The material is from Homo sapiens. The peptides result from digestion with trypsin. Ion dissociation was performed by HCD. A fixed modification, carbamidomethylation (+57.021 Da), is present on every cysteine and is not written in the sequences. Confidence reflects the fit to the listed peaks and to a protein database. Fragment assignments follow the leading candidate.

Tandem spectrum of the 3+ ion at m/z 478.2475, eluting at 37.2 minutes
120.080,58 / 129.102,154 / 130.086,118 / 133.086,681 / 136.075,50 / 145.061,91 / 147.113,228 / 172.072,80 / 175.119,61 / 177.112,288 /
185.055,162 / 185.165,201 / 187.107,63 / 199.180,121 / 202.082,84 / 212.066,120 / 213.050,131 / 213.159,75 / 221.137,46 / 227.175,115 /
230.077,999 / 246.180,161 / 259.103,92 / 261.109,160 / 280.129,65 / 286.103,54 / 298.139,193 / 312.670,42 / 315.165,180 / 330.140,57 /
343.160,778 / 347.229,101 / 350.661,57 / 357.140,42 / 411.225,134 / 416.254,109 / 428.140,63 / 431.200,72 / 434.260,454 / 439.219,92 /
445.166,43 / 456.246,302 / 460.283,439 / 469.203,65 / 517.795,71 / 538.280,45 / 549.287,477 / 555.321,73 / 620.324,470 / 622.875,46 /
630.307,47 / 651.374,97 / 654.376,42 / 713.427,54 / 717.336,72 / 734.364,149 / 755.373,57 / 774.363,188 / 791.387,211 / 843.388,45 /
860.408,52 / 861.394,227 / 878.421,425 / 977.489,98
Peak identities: y(1) +K 147.113, y(2) +V 246.180, y(3) +T 347.229, y(4) +S 434.260, y(5) +D 549.287, y(6) +A 620.324, y(7) +N 734.364, y(8) +G 791.387, y(9) +S 878.421, y(10) +V 977.489, b(2) +DN 230.077, b(3) +I 343.160, b(4) +L 456.246, y(1)-H2O 129.102, y(1)-NH3 130.086, y(4)-H2O 416.254, y(7)-NH3 717.336, y(8)-NH3 774.363, y(9)-H2O 860.408, y(9)-NH3 861.394, y(9)-NH3^2+ 431.200, b(2)-H2O 212.066, b(2)-NH3 213.050, b(4)-NH3 439.219, a(2) 202.082, a(3) 315.165, int(SG) 145.061, int(GN) 172.072, int(LV-CO) 185.165, int(VS) 187.107, int(IL-CO) 199.180, int(LV) 213.159, int(IL) 227.175, int(SGN) 259.103, int(SGNA) 330.140
Peptide matches:
* DNILVSGNADSTVK | 0.99
Mods: none
Formula: C59H101N17O24
Mass error: +0.1 ppm
Cleavages seen: 12 of 13
Protein: F-box/WD repeat-containing protein 7 (FBXW7, Q969H0)
Protein positions: 591-604
Protein's organism: Homo sapiens
Precursor neutral mass: 1431.721 Da
Residues the ladder does not order: D1-N2